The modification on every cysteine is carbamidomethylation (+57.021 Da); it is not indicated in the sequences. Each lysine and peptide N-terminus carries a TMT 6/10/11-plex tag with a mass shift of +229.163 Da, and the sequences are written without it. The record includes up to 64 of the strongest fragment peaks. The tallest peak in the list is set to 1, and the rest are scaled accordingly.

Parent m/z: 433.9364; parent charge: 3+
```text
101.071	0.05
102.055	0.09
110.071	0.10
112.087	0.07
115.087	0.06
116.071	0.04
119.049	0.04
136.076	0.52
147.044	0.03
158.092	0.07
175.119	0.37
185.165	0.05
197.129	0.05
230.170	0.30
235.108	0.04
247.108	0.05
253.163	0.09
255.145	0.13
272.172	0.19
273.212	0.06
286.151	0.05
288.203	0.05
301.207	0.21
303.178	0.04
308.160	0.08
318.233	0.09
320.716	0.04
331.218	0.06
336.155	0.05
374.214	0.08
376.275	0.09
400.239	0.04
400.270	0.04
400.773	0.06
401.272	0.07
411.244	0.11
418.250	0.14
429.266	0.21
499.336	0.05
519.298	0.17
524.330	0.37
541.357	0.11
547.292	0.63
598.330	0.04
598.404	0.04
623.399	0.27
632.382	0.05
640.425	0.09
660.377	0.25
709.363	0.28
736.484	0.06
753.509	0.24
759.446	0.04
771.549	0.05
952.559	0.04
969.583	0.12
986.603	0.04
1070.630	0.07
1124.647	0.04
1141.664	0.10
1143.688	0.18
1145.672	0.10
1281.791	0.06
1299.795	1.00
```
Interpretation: TSEIVLRPR [0.99]
Mods: only the fixed ones; Theoretical neutral mass: 1298.7873 Da; Precursor error: +0.0 ppm; Cleavages seen: 7 of 8; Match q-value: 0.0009; Protein: DNA damage-binding protein 2 (DDB2, Q92466); Stretches of unproven order: L6-R7
Ions assigned: 102.055 -> immonium E; 112.087 -> immonium R-NH3; 158.092 -> y1-NH3; 175.119 -> y1; 230.170 -> whole tag; 255.145 -> y2-NH3; 272.172 -> y2; 320.716 -> y5²⁺; 331.218 -> b1; 400.239 -> b2-H2O; 411.244 -> y3-NH3; 418.250 -> b2; 519.298 -> a3; 524.330 -> y4-NH3; 541.357 -> y4; 547.292 -> b3; 623.399 -> y5-NH3; 632.382 -> a4; 640.425 -> y5; 660.377 -> b4; 736.484 -> y6-NH3; 753.509 -> y6; 759.446 -> b5; 952.559 -> y8-NH3; 969.583 -> y8; 1299.795 -> precursor

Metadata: The specimen is from Homo sapiens. Recorded for this sample: material: esophageal biopsy; multiplexed: Barrett's esophagus, paired adjacent normal and non-Barrett's control biopsies. Proteins were digested with trypsin. The experiment used Q Exactive HF-X as its mass spectrometer. These are deconvoluted peaks, so an ion of higher charge, the precursor included, can appear at its 1+ m/z.